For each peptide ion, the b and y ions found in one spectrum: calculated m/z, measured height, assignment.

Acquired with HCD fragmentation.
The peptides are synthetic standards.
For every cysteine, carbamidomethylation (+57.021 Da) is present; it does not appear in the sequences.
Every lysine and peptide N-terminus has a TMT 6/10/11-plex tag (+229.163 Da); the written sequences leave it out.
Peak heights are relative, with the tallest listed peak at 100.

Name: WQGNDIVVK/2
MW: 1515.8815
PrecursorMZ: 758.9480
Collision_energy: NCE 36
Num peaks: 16
376.276 77 y(1)
416.250 50 b(1)
475.344 51 y(2)
544.308 36 b(2)
574.413 36 y(3)
601.330 9 b(3)
687.497 53 y(4)
715.372 11 b(4)
802.524 10 y(5)
830.399 100 b(5)
916.567 7 y(6)
943.484 43 b(6)
973.588 35 y(7)
1042.552 52 b(7)
1101.646 24 y(8)
1141.620 37 b(8)

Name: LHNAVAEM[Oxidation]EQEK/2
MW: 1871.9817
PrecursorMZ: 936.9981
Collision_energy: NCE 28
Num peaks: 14
343.254 80 b(1)
376.276 80 y(1)
480.313 80 b(2)
505.318 20 y(2)
594.356 60 b(3)
633.377 40 y(3)
665.393 40 b(4)
764.462 100 b(5)
765.875 60 y(11)++
835.499 40 b(6)
909.455 20 y(5)
964.541 40 b(7)
1109.535 40 y(7)
1208.603 20 y(8)

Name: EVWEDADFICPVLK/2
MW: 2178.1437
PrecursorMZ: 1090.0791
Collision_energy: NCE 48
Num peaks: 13
359.213 100 b(1)
376.276 26 y(1)
458.281 41 b(2)
489.360 18 y(2)
588.428 3 y(3)
644.361 14 b(3)
685.481 8 y(4)
773.403 7 b(4)
845.512 2 y(5)
888.430 19 b(5)
959.467 2 b(6)
1074.494 22 b(7)
1221.562 2 b(8)

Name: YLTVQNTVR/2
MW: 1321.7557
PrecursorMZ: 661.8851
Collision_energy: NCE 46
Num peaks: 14
175.119 100 y(1)
274.187 21 y(2)
375.235 6 y(3)
393.234 77 b(1)
489.278 6 y(4)
506.318 60 b(2)
607.365 100 b(3)
617.337 9 y(5)
706.434 33 b(4)
716.405 7 y(6)
817.453 10 y(7)
834.492 17 b(5)
930.537 10 y(8)
948.535 6 b(6)

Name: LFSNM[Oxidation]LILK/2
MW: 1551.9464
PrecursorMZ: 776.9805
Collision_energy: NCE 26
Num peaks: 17
343.254 94 b(1)
376.276 100 y(1)
489.360 86 y(2)
490.323 52 b(2)
532.323 26 y(7)++
577.355 24 b(3)
602.444 40 y(3)
691.398 22 b(4)
715.528 30 y(4)
838.433 21 b(5)
862.563 19 y(5)
951.517 20 b(6)
976.606 13 y(6)
1063.638 47 y(7)
1064.601 63 b(7)
1177.685 50 b(8)
1210.707 63 y(8)

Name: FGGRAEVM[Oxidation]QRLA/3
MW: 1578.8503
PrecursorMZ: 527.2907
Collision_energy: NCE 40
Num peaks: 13
203.139 21 y(2)
324.195 64 b(4)++
359.240 14 y(3)
359.714 7 b(5)++
377.239 21 b(1)
424.235 100 b(6)++
434.260 21 b(2)
473.769 71 b(7)++
487.299 50 y(4)
491.282 36 b(3)
547.287 21 b(8)++
611.316 7 b(9)++
634.334 14 y(5)

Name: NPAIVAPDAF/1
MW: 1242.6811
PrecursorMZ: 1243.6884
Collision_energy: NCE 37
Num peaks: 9
344.213 61 b(1)
441.266 20 b(2)
449.203 4 y(4)
512.303 100 b(3)
520.240 1 y(5)
625.387 81 b(4)
724.456 40 b(5)
795.493 11 b(6)
1007.572 1 b(8)

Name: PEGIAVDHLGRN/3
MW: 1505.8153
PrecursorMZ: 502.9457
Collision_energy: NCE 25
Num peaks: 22
133.061 9 y(1)
289.162 3 y(2)
298.667 100 y(5)++
346.183 77 y(3)
356.180 56 y(6)++
405.714 33 y(7)++
441.233 30 y(8)++
456.266 9 b(2)
459.267 92 y(4)
513.287 36 b(3)
524.785 92 b(8)++
526.286 7 y(10)++
581.327 30 b(9)++
596.326 48 y(5)
609.838 3 b(10)++
626.371 53 b(4)
697.408 78 b(5)
711.353 62 y(6)
796.477 20 b(6)
810.422 13 y(7)
881.459 5 y(8)
911.504 38 b(7)

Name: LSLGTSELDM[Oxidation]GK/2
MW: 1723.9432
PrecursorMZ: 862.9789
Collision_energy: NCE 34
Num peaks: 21
343.254 96 b(1)
376.276 33 y(1)
430.286 84 b(2)
433.297 47 y(2)
543.370 58 b(3)
580.333 58 y(3)
600.392 35 b(4)
695.360 16 y(4)
701.440 29 b(5)
788.472 27 b(6)
808.444 19 y(5)
917.514 46 b(7)
937.486 8 y(6)
1024.518 11 y(7)
1030.598 21 b(8)
1125.566 6 y(8)
1145.625 100 b(9)
1182.587 24 y(9)
1292.661 3 b(10)
1295.671 10 y(10)
1382.703 22 y(11)

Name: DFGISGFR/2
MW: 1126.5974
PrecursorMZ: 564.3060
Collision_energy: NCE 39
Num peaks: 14
175.119 100 y(1)
322.187 6 y(2)
345.197 71 b(1)
379.209 10 y(3)
466.241 13 y(4)
492.266 16 b(2)
549.287 83 b(3)
579.325 4 y(5)
636.346 16 y(6)
662.371 36 b(4)
749.403 21 b(5)
783.415 82 y(7)
806.425 38 b(6)
953.493 11 b(7)

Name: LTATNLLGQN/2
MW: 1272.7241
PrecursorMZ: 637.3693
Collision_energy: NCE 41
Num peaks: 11
133.061 9 y(1)
261.119 3 y(2)
318.141 2 y(3)
343.254 15 b(1)
444.302 15 b(2)
515.339 20 b(3)
616.387 21 b(4)
730.430 100 b(5)
843.514 34 b(6)
956.598 4 b(7)
1013.619 2 b(8)

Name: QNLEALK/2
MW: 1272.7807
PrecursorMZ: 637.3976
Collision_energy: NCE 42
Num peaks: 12
358.229 57 b(1)
376.276 100 y(1)
472.272 58 b(2)
489.360 40 y(2)
560.397 44 y(3)
585.356 24 b(3)
689.440 28 y(4)
714.398 63 b(4)
785.435 38 b(5)
802.524 12 y(5)
898.520 17 b(6)
916.567 20 y(6)